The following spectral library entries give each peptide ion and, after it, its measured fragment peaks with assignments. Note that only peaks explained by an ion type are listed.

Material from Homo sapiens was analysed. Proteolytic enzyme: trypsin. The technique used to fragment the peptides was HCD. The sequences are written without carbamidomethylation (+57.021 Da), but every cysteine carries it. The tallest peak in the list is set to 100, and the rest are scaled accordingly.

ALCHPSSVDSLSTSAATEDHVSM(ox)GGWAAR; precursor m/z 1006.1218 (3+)
133.04, int 36 = immonium C(cam)
175.12, int 45 = y1
246.16, int 21 = y2
317.19, int 13 = y3
345.16, int 69 = b3
454.22, int 100 = a4
482.22, int 96 = b4
486.22, int 28 = internal-PSSVD
527.73, int 16 = b10(2+)
544.26, int 18 = y10(2+)
573.25, int 14 = internal-PSSVDS
617.32, int 35 = y6
700.35, int 18 = y7-CH4SO
716.82, int 14 = y13(2+)
787.39, int 89 = y8-CH4SO
851.38, int 74 = y8
886.45, int 38 = y9-CH4SO
925.41, int 13 = y18(2+)
950.45, int 43 = y9
967.43, int 25 = b9
984.79, int 14 = precursor-CH4SO(3+)
985.13, int 35 = precursor-CH4SO(3+) M+1
1023.52, int 29 = y10-CH4SO
1033.96, int 14 = b20(2+)
1054.46, int 23 = b10
1087.51, int 26 = y10
1138.54, int 19 = y11-CH4SO
1167.55, int 21 = b11
1202.54, int 27 = y11
1236.08, int 35 = y25-CH4SO(2+)
1236.58, int 69 = b12-H2O
1267.58, int 23 = y12-CH4SO
1268.08, int 55 = y25(2+)
1331.58, int 19 = y12
1368.63, int 26 = y13-CH4SO
1432.63, int 18 = y13
1439.66, int 24 = y14-CH4SO
1503.67, int 30 = y14
1510.71, int 15 = y15-CH4SO
1661.74, int 16 = y16
1929.85, int 14 = b19
Est. probability: 99%